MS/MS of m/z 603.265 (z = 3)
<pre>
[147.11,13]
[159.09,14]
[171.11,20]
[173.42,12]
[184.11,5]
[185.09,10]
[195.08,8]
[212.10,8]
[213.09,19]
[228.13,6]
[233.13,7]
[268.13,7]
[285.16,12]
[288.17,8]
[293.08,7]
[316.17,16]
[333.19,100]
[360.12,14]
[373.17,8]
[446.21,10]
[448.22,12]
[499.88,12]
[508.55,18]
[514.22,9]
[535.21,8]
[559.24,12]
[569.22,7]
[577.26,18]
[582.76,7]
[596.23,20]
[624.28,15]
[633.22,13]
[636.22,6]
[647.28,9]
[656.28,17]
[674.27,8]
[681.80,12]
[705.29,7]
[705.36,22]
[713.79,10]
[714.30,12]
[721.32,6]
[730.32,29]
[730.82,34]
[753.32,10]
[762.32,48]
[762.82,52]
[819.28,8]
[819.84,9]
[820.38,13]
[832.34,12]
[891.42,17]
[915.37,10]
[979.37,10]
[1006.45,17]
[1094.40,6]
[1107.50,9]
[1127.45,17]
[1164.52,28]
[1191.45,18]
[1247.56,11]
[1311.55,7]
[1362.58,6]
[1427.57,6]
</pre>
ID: GLNPDM(ox)GTDADKEDWK
Certainty: firm, 99%
PTMs: oxidation on M6
Monoisotopic mass: 1806.7730 Da
Bonds covered: 14 of 15
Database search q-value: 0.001
Organism: Salmo salar
Observed mass: 1806.773 Da
Peak assignments:
- y2, 333.19
- y13^2+ 13C, 762.82
- y13^2+, 762.32
- y13-CH4SO^2+ 13C, 730.82
- y13-CH4SO^2+, 730.32
- y10, 1164.52
- y5, 705.36
- b2, 171.11
- internal PD, 213.09
- y4, 577.26
- y13^3+, 508.55
- y7, 891.42
- y8, 1006.45
- y11^2+, 656.28
- y2-NH3, 316.17
- y11-CH4SO^2+, 624.28
- imm W, 159.09
- internal PDM(ox), 360.12
- y1, 147.11
- internal PDM(ox)GTD, 633.22
- y6, 820.38
- y3, 448.22
- y12^2+ 13C, 714.30
- b3, 285.16
- y12-CH4SO^2+, 681.80
- y11-CH4SO, 1247.56
- y12^2+, 713.79
- internal PD-CO, 185.09
- y13-H2O^2+, 753.32
- y7^2+, 446.21
- y11-H2O^2+, 647.28
- y9, 1107.50
- internal NP, 212.10
- internal DKE, 373.17
- y10^2+, 582.76
- b3-NH3, 268.13
- y11, 1311.55
- y12-CH4SO, 1362.58
- internal LN, 228.13
- internal NP-CO, 184.11

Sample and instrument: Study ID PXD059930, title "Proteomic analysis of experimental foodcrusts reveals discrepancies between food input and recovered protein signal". Foodcrust extracted in 6 M GuHCl, reduced/alkylated (TCEP/CAA), SP3 bead clean-up, trypsin digestion, C18 ZipTip desalting; nanoLC C18 on Orbitrap Fusion, positive mode DDA top12, HCD. Protease: trypsin. Fragmentation by HCD; spectra measured on Orbitrap Fusion.